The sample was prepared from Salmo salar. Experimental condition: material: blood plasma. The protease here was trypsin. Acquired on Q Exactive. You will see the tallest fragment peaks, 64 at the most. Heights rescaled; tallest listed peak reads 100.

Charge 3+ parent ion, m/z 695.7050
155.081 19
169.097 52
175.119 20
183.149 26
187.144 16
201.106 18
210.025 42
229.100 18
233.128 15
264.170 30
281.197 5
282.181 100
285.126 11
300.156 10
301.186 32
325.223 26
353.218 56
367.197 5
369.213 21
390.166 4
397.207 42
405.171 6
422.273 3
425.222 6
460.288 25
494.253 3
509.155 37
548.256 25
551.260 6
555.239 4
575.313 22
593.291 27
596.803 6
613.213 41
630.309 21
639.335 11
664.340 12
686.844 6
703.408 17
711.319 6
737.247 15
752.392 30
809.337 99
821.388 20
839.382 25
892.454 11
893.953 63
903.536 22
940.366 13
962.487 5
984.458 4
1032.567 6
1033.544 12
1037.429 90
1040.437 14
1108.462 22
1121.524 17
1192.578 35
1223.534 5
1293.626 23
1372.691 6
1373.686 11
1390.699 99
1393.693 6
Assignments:
- 175.119: y1 +R
- 460.288: y4 +TIA
- 575.313: y5 +D
- 703.408: y6 +K
- 1032.567: y9 +ESL
- 596.803: y10++ +C[Carbamidomethyl]
- 1390.699: y12 +PT
- 752.392: y13++ +L
- 893.953: y16++ +PGE
- 1372.691: y12-H2O
- 1373.686: y12-NH3
- 686.844: y12-H2O++
- 281.197: b3-H2O
- 282.181: b3-NH3
- 300.156: GEL internal
- 397.207: PGEL internal
Candidate: GLKPGELPTC[Carbamidomethyl]ESLKDTIAR
Reliability: 0.99
Modifications: carbamidomethylation on C10; Share of listed intensity explained: 31%; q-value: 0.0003; Observed mass: 2084.093 Da; Residues whose order the peaks leave open: G1-K3, P4-E6, P8-T9, E11-L13, T16-A18